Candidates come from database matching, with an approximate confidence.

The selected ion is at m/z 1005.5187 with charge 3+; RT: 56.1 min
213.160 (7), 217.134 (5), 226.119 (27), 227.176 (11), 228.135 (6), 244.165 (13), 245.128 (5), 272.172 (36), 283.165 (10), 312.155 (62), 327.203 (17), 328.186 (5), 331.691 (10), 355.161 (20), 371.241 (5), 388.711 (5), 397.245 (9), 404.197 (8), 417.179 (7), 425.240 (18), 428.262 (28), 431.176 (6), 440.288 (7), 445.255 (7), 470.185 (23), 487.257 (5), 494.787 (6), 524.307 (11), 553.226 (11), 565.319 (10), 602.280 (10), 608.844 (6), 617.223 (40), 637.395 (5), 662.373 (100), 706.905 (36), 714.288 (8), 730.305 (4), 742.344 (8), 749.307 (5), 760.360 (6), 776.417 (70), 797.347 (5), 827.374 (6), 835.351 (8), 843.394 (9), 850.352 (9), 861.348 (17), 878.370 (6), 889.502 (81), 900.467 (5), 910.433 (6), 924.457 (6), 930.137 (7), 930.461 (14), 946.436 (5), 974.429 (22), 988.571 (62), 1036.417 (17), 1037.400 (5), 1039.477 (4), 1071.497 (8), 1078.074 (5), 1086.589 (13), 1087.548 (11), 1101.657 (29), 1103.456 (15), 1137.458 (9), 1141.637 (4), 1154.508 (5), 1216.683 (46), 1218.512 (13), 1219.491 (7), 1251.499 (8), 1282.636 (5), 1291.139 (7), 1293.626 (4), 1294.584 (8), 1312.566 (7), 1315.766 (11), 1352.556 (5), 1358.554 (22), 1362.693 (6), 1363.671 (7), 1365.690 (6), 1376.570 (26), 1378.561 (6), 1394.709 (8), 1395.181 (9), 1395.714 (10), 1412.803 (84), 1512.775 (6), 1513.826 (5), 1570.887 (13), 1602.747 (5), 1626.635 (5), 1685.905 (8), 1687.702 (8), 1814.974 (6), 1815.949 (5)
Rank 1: ILPQEDM[+15.9949]PFLEDGTPVDIVLNPHGVPR
Match confidence: 0.99
Chemical formula: C135H212N34O42S
Precursor error: +4.1 ppm
Intensity explained: 65%
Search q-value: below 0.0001
Protein: DNA-directed RNA polymerase subunit beta (rpoB, Q0RRT0)
Residues: 864-890
Assigned peaks: 662.37: y6+, 1412.80: y13+, 889.50: y8+, 776.42: y7+, 312.16: int(PVD), 988.57: y9+, 1216.68: y11+, 617.22: int(PQEDM[+15.9949]), 706.91: y13++, 272.17: y2+, 1101.66: y10+, 428.26: y4+, 226.12: int(PQ), 470.19: int(PQED), 355.16: int(PQE), 425.24: int(PVDI), 1570.89: y15+, 1086.59: y20++, 227.18: b2+, 524.31: int(PVDIV), 331.69: y6++, 283.17: y5++, 602.28: int(PFLED), 565.32: y5+, 843.39: b7+, 1685.91: y16+, 445.26: y8++, 1363.67: b25-NH3++, 228.14: int(LN), 608.84: y11++, 494.79: y9++, 487.26: int(PFLE), 1078.07: y20-NH3++, 371.24: y3+, 217.13: int(PF-CO), 388.71: y7++, 637.40: int(PVDIVL), 328.19: int(VDI), 1602.75: b14+, 245.13: int(PF)
Probably co-isolated: VLNLVEAMDAEGFGGC[+57.0215]TNTGEC[+57.0215]TNAC[+57.0215]PK (3+), giving 213.16: b2+, 244.17: y2+, 327.20: b3+, 404.20: y3+, 440.29: b4+, 850.35: y7+, 1036.42: y9+, 1352.56: y12+, 1626.64: y15+

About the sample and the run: The sample originates from Frankia alni ACN14a. Sample conditions: strain: ACN14a. Protein digestion was performed with trypsin. Measurements were performed with Q Exactive as the instrument.